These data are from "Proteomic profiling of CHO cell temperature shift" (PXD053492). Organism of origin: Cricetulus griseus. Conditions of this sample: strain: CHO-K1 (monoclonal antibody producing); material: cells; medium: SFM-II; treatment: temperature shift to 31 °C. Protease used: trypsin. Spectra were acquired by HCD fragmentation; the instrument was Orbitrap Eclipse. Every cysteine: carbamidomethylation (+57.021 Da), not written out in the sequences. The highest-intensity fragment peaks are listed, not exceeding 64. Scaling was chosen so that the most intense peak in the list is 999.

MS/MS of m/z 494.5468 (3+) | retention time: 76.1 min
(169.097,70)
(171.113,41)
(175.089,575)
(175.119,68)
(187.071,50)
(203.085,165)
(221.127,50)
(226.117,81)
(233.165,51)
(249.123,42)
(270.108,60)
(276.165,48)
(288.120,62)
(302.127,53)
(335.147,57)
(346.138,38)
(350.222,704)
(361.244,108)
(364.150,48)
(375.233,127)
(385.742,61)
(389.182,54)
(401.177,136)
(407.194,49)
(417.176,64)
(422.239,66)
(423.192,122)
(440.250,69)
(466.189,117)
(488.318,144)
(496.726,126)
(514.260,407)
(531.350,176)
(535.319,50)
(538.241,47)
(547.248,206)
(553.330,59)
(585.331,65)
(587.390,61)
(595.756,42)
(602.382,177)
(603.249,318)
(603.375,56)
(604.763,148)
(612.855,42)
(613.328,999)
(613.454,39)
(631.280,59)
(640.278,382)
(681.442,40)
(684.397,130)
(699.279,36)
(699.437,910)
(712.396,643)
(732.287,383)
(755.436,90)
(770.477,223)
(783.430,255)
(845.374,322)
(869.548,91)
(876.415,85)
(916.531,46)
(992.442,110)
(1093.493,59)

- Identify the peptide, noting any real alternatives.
  AMADTFLEHMCR (99%)

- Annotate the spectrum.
  175.089 a2, 175.119 y1, 203.085 b2, 270.108 ADT-H2O internal, 288.120 ADT internal, 302.127 y4++, 335.147 y2, 346.138 DTF-H2O internal, 364.150 DTF internal, 423.192 y6++, 466.189 y3, 496.726 y7++, 538.241 y8-H2O++, 547.248 y8++, 595.756 y9-H2O++, 603.249 y4, 604.763 y9++, 631.280 y10-H2O++, 640.278 y10++, 732.287 y5, 845.374 y6, 992.442 y7, 1093.493 y8

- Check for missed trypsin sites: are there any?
  None.

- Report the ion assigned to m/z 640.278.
  You are looking at y10++ at m/z 640.278, which corresponds to the last 10 residues (ADTFLEHMCR), charge 2+.

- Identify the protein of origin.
  Pyruvate kinase (H671_4g13041, A0A098KXC0), residues 127 to 138 (not unique: other genes encoding it, 1).

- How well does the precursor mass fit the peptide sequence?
  Theoretical m/z 494.5493; mass error -5.1 ppm.